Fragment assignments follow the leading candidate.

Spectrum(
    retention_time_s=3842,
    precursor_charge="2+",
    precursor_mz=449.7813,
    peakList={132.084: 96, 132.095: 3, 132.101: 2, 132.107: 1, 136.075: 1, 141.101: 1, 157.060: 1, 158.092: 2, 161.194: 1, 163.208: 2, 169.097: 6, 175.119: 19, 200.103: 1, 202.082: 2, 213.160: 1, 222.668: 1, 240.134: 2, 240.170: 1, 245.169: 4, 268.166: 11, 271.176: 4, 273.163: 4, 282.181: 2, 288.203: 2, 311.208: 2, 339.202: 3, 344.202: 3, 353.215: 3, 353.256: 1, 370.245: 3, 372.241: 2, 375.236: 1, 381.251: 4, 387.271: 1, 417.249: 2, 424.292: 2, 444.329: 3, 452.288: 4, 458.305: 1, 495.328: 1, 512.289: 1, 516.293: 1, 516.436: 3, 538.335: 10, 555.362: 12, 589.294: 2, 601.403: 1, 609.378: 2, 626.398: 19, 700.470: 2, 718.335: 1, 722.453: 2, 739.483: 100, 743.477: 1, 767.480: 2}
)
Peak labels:
175.119  y1 +R
288.203  y2 +L
387.271  y3 +V
458.305  y4 +A
555.362  y5 +P
626.398  y6 +A
739.483  y7 +I
370.245  y7++
273.163  b2 +[Dimethyl]-MI
344.202  b3 +A
512.289  b5 +PA
158.092  y1-NH3
271.176  y2-NH3
538.335  y5-NH3
609.378  y6-NH3
722.453  y7-NH3
132.084  a1
245.169  a2
141.101  internal AP-CO
169.097  internal AP
213.160  internal VL
240.134  internal APA
268.166  internal PAV
282.181  internal IAP
339.202  internal APAV
381.251  internal PAVL
Best hit: [Dimethyl]-MIAPAVLR
Estimated confidence: highly likely, 90%
Mods: dimethylation on the N-terminus
Monoisotopic mass: 897.5470 Da
Cleavages seen: 7 of 7
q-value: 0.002
Protein match: Cytochrome c oxidase assembly protein COX16 homolog, mitochondrial (Cox16, Q9CR63)
Protein positions: 1-8
Measured neutral mass: 897.548 Da
Order not shown by the fragments: none

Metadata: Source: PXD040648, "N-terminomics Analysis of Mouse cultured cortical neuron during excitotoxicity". Sample origin: Mus musculus. The study asks which neuronal proteins are proteolytically processed during glutamate-induced excitotoxicity, using N-terminomics (TAILS) on cultured mouse cortical neurons. Untreated neurons and neurons treated with 100 µM glutamate, with or without 20 µM calpeptin, for 30 or 240 min were differentially dimethyl-labelled and combined 1:1, in three biological replicates. These runs appear to be fractions of a calpeptin plus glutamate, 240 min, replicate 3 mix. Experimental condition: strain: C57BL/6; material: primary cortical neurons (embryonic, 7 days in vitro); medium: neurobasal medium with B27; extract: N-terminal peptide enrichment (TAILS); fraction: fraction 1. Cleaved with trypsin. Instrument = LTQ Orbitrap; fragmentation = HCD.